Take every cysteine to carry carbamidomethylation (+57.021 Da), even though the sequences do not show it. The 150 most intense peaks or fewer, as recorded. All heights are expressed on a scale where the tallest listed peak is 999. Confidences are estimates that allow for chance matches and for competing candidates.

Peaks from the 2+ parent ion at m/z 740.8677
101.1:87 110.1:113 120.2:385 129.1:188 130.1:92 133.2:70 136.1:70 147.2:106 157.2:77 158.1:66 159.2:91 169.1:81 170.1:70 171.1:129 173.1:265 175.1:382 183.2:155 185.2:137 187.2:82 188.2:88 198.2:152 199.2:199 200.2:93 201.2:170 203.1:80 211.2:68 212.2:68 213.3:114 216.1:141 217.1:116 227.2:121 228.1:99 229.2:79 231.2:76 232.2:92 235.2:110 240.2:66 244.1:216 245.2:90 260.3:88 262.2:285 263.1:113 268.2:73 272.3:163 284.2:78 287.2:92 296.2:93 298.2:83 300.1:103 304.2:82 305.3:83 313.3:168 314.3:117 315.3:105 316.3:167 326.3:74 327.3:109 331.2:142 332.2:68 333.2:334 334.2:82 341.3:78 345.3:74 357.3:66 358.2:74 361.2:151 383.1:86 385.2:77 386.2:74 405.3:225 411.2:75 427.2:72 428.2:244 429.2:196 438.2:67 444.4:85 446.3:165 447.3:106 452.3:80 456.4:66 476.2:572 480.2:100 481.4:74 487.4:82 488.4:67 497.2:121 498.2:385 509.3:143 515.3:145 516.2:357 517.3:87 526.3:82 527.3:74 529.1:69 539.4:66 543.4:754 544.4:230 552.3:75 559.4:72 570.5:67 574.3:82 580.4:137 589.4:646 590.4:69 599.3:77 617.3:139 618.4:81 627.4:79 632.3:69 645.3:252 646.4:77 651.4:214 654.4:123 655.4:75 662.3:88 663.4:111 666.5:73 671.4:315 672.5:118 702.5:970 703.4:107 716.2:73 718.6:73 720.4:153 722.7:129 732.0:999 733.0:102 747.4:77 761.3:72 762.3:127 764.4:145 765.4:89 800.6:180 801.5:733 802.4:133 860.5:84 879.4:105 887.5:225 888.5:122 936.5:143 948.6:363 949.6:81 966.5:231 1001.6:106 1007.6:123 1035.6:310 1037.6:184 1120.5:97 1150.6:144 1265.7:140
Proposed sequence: QSDDSFVLLATER, 99%
Elemental formula: C63H101N17O24; Bond coverage: 11 of 12; Neutral mass: 1479.721 Da
Assigned peaks:
a1	101.1
imm(F)	120.2
y1-H2O	157.2
y1	175.1
a2	188.2
b2-H2O	198.2
b2-NH3	199.2
b2	216.1
y2	304.2
b3	331.2
y3	405.3
b4-H2O	428.2
b4	446.3
y4	476.2
b5-H2O	515.3
b5-NH3	516.2
b5-NH3 iso1	517.3
y5	589.4
y5 iso1	590.4
b6-H2O	662.3
y6	702.5
y6 iso1	703.4
precursor-H2O++	732.0
b7-H2O	761.3
y7	801.5
y7 iso1	802.4
y8	948.6
y8 iso1	949.6
y9	1035.6
y10	1150.6
y11	1265.7

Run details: The sample was taken from Salmonella phage SPN3US. Sample details: material: cells; medium: M9CA medium with glucose. Digestion: trypsin. Spectra were acquired on Orbitrap Fusion Lumos. Low-resolution MS/MS; allow 0.5 m/z on fragment masses.